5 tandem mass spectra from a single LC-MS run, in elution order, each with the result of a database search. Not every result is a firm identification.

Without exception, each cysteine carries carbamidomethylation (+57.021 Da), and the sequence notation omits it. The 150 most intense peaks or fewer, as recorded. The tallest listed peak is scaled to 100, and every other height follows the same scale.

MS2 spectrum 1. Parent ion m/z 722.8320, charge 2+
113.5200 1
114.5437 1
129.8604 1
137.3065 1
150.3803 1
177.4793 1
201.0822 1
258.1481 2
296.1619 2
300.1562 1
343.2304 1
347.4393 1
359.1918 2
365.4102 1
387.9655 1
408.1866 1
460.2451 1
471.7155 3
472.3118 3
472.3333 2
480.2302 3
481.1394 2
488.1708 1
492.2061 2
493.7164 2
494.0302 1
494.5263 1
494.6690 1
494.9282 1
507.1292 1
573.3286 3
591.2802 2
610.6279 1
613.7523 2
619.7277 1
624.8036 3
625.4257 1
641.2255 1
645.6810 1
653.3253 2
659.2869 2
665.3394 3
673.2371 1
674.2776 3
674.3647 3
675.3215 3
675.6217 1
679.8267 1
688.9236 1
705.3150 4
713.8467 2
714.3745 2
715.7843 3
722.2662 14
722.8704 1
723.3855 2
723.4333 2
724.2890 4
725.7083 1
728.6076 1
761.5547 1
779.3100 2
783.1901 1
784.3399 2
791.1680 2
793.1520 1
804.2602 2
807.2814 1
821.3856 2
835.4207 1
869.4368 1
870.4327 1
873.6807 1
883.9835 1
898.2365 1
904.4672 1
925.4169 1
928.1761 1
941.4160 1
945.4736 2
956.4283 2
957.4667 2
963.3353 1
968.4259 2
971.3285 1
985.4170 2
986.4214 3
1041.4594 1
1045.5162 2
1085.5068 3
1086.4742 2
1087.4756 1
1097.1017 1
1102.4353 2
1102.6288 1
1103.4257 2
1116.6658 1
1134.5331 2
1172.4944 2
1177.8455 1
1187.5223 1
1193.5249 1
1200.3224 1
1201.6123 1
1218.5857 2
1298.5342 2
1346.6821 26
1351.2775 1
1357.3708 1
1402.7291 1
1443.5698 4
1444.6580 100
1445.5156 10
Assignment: KETTS[Phospho]GTSTEPVK
Assignment confidence: 0.35
Could also be: KETTSGTS[Phospho]TEPVK (0.35); KETTSGT[Phospho]STEPVK (0.15)
The peaks do not settle the modification site.
Fragment matches (first sequence):
258.15  b2
343.23  y3
359.19  b3
460.25  b4
573.33  y5
985.42  y9
1086.47  y10
1087.48  y10 M+1
1102.44  b10
1187.52  y11
1218.59  y12-H3PO4
1298.53  b12
1444.66  prec

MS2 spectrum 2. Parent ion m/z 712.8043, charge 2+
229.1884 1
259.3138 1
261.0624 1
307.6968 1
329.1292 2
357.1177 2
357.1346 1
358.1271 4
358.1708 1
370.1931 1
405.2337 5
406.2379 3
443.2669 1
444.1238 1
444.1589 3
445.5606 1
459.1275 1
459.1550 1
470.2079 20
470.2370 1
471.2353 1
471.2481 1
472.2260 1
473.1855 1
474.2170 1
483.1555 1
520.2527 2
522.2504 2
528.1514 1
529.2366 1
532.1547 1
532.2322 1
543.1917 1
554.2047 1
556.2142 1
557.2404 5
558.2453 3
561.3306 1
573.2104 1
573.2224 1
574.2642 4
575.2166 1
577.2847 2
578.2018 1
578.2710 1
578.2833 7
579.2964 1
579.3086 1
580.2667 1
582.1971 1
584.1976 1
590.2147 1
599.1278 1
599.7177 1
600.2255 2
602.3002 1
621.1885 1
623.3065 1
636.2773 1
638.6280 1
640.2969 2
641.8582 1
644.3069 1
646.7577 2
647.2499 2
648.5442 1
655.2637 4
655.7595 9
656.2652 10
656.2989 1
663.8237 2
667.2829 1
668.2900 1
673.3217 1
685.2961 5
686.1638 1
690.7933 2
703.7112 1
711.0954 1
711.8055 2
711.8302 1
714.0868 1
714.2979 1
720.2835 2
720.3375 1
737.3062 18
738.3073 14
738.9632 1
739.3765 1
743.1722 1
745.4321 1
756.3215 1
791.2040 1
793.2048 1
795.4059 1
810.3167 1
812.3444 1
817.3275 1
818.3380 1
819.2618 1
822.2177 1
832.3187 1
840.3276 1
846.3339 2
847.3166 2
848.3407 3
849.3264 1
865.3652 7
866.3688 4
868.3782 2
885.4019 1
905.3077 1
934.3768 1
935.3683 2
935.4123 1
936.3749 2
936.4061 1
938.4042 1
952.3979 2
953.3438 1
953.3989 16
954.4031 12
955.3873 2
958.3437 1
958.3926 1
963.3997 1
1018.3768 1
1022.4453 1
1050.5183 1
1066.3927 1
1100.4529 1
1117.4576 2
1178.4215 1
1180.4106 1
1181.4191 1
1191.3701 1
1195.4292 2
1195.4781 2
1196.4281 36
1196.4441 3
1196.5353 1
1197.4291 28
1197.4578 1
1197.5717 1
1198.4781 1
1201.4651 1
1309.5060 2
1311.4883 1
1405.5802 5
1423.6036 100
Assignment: M[Oxidation]PQPSSGRES[Phospho]PR
Assignment confidence: 0.40
Could also be: M[Oxidation]PQPSS[Phospho]GRESPR (0.20)
The peaks do not settle the modification site.
Fragment matches (first sequence):
470.21  b4
470.24  y4-H3PO4
557.24  b5
558.25  b5 M+1
663.82  prec-H3PO4^2
868.38  y7
955.39  y8

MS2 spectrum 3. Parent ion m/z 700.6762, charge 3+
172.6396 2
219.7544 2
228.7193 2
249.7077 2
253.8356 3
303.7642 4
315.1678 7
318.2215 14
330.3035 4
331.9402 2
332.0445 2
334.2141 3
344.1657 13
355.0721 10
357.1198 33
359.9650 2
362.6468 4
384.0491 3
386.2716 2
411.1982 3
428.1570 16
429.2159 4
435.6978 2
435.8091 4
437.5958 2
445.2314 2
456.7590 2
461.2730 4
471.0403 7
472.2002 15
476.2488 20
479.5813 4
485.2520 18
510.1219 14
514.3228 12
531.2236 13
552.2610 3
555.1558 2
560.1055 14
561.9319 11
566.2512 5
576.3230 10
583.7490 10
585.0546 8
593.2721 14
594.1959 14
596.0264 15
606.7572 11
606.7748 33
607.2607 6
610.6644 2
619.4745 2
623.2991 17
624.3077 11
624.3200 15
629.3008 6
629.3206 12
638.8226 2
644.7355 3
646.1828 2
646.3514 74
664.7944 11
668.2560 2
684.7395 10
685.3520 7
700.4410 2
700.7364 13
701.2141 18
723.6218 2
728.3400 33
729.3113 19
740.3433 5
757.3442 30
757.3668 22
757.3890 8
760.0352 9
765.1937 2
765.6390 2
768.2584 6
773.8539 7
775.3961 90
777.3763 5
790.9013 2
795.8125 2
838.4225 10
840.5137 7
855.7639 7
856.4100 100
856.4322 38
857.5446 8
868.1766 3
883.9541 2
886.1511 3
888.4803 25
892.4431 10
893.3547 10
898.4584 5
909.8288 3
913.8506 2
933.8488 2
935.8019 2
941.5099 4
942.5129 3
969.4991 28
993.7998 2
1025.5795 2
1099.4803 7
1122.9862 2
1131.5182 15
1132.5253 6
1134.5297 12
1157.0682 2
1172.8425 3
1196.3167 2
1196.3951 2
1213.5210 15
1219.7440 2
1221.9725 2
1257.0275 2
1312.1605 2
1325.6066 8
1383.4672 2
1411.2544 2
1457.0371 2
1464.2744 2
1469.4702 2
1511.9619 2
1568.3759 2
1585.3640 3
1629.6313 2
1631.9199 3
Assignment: ERVEAGDVIY[Phospho]IEANSGAVK
Assignment confidence: 0.90
Monoisotopic mass: 2098.9936 Da
Error: +6.3 ppm
Fragment matches:
315.17  y7-NH3^2
357.12  IY[Phospho] internal
461.27  y5
476.25  b9-H2O^2
485.25  b9^2
566.25  y10^2
606.77  b10^2
624.32  b6-H2O
629.32  y7-NH3
646.35  y7
757.34  b7
757.39  y8-H2O
775.40  y8
856.41  b8
888.48  y9
941.51  a9
942.51  a9 M+1
969.50  b9
1131.52  y10
1132.53  y10 M+1
1325.61  b11

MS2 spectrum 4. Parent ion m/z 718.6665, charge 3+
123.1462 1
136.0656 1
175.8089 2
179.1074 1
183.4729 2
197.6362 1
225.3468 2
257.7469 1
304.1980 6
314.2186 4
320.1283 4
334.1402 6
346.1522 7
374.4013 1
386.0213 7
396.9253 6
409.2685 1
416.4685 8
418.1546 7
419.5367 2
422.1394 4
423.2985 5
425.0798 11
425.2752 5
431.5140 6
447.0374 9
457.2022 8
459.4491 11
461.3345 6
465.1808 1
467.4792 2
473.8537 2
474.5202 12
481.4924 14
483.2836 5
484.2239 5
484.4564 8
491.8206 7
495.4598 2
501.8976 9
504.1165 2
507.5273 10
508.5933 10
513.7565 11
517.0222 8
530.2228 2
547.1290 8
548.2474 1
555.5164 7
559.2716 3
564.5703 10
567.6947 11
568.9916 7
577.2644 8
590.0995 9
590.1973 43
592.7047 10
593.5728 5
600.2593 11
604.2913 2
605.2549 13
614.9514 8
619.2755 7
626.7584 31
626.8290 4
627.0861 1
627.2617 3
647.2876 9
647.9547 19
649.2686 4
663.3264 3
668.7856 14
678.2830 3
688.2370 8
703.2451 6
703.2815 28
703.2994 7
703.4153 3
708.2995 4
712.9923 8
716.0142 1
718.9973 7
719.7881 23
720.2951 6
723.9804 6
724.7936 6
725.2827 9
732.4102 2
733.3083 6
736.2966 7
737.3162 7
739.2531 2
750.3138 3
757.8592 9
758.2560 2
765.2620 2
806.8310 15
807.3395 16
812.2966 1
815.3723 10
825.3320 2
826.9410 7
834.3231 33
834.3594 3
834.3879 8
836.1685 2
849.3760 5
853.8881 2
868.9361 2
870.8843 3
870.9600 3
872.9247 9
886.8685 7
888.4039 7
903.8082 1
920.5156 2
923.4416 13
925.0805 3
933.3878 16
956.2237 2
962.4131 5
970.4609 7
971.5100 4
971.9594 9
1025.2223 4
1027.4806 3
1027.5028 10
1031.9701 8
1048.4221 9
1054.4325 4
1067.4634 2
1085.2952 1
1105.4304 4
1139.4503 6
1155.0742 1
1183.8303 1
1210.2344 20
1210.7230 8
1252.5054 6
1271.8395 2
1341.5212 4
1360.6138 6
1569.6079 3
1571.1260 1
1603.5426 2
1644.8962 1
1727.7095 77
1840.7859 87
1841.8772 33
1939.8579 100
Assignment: TLVLDFETEGERNS[Phospho]PNPR
Assignment confidence: 0.50
Could also be: TLVLDFET[Phospho]EGERNSPNPR (0.35)
The peaks do not settle the modification site.
Fragment matches (first sequence):
647.29  y16^3
668.79  y11^2
712.99  prec-NH3^3
724.79  y12-NH3^2
733.31  y12^2
757.86  y13-H3PO4^2
815.37  y14-H3PO4^2
1727.71  y14
1840.79  y15
1841.88  y16-H3PO4
1939.86  y16

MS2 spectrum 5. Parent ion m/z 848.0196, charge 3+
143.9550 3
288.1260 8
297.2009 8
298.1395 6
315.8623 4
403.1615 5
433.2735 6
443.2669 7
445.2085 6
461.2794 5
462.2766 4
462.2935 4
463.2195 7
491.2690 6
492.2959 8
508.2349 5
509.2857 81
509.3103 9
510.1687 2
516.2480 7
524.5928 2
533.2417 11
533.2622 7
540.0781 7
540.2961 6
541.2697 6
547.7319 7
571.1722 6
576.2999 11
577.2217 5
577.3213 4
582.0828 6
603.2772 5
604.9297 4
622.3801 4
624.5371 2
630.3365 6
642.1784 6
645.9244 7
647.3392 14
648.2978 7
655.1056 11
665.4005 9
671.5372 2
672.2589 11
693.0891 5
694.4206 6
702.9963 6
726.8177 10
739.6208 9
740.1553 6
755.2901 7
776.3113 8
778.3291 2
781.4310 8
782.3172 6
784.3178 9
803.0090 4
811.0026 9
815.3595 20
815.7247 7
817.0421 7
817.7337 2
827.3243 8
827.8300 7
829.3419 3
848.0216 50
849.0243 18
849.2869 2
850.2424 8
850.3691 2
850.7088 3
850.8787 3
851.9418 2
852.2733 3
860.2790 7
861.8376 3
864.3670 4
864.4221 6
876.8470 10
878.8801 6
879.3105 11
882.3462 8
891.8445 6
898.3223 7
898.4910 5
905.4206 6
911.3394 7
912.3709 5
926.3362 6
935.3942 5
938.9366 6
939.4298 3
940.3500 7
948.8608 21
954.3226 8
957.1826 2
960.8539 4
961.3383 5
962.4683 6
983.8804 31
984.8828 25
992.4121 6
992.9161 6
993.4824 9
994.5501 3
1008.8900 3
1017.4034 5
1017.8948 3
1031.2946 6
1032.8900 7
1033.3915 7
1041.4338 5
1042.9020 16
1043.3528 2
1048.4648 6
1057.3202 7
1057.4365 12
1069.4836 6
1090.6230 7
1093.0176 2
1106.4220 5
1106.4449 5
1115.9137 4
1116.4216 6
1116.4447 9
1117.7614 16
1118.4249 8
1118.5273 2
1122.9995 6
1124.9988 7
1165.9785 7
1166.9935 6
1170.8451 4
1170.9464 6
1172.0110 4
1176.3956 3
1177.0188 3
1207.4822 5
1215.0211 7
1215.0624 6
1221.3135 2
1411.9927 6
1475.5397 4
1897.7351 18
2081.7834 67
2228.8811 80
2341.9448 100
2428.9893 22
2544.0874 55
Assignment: LSIFDANESGFES[Phospho]Y[Phospho]EALPQHK
Assignment confidence: 0.70
Could also be: LSIFDANES[Phospho]GFESY[Phospho]EALPQHK (0.15)
The peaks do not settle the modification site.
Fragment matches (first sequence):
443.27  b4-H2O
461.28  b4
463.22  SIFD internal
491.27  y4-H2O
509.29  y4
533.24  y8^2
540.08  ES[Phospho]Y[Phospho] internal
576.30  b5
647.34  b6
672.26  y10-H2O^2
815.36  prec-H3PO4^3
848.02  prec^3
882.35  y14-H2O^2
983.88  y16^2
992.41  y17-H3PO4^2
992.92  y17-H3PO4^2 M+1
1032.89  y17-NH3^2
1033.39  y17-NH3^2 M+1
1048.46  y8-NH3
1106.42  y18-NH3^2
2081.78  y17
2228.88  y18
2341.94  y19
2428.99  y20

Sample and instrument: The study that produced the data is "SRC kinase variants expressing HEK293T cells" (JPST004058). The sample was sourced from Homo sapiens. Conditions of this sample: strain: HEK293T; material: cell lysate; extract: TiO2 phosphopeptide enrichment. Digest: trypsin.